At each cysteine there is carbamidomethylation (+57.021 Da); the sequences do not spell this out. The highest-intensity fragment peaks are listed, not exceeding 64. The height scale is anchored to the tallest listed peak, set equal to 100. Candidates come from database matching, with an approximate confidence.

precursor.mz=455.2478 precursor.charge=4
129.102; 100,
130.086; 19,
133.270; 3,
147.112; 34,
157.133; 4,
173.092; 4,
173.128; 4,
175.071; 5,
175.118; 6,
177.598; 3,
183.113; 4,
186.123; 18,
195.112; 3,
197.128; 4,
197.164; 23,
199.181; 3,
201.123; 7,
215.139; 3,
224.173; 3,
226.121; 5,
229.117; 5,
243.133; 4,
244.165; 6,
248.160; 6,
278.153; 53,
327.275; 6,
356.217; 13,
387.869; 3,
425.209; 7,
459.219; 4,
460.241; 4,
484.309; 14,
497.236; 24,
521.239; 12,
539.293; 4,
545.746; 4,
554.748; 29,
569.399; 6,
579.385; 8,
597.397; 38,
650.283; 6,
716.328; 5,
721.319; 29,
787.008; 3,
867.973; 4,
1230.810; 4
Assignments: 129.102 [y1-18], 278.153 [y2], 597.397 [b5], 147.112 [y1], 554.748 [y11^2], 721.319 [y7], 497.236 [y10^2], 130.086 [y1-17], 186.123 [int. GK], 484.309 [b4], 356.217 [int. ILE], 521.239 [y5], 579.385 [b5-18], 201.123 [int. ID-28], 425.209 [y8^2], 569.399 [a5], 327.275 [a3], 650.283 [y6], 229.117 [int. ID], 545.746 [y11-18^2], 243.133 [int. LE], 215.139 [int. LE-28], 224.173 [b2-18]
Proposed sequence: KILELIDSGKAEGADMK (confidence 0.99)
Molecular formula: C78H136N20O27S
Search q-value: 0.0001
Source protein: Aldehyde dehydrogenase domain-containing protein (TRIADDRAFT_37388, B3RSM9)
Position in protein: 345-361
Order taken from the database: K1-E4, S8-G9, G13-D15

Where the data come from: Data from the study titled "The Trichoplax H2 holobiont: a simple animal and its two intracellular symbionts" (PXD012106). Organism of origin: Trichoplax sp. H2. The sample: material: whole animals. Enzyme used for proteolysis: trypsin. Run on Q Exactive, fragmented with HCD.